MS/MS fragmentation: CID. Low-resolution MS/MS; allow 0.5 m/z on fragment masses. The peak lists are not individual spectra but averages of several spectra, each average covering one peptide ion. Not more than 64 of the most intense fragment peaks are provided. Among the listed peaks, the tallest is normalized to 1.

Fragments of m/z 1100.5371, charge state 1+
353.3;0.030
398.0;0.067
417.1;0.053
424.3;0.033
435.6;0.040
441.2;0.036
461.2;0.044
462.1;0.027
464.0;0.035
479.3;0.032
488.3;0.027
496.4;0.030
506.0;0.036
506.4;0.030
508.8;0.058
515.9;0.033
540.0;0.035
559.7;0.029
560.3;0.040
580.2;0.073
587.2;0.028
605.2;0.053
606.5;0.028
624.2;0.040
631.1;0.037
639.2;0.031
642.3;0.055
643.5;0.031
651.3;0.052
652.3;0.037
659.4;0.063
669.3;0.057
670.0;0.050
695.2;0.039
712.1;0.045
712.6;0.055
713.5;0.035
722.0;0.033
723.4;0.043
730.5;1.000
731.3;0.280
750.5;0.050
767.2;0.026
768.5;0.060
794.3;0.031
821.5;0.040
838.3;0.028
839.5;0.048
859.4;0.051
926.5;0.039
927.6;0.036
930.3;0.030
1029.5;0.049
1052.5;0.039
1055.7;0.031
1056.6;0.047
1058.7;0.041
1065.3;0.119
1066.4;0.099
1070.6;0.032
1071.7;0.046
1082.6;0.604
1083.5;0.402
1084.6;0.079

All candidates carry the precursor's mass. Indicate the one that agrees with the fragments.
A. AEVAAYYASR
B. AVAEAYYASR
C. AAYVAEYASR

Option B: AVAEAYYASR. Matched b and y ions stand at 8 for A, 10 for B and 6 for C.

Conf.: confident
Peak identities: 730.5 y(6), 1082.6 precursor-H2O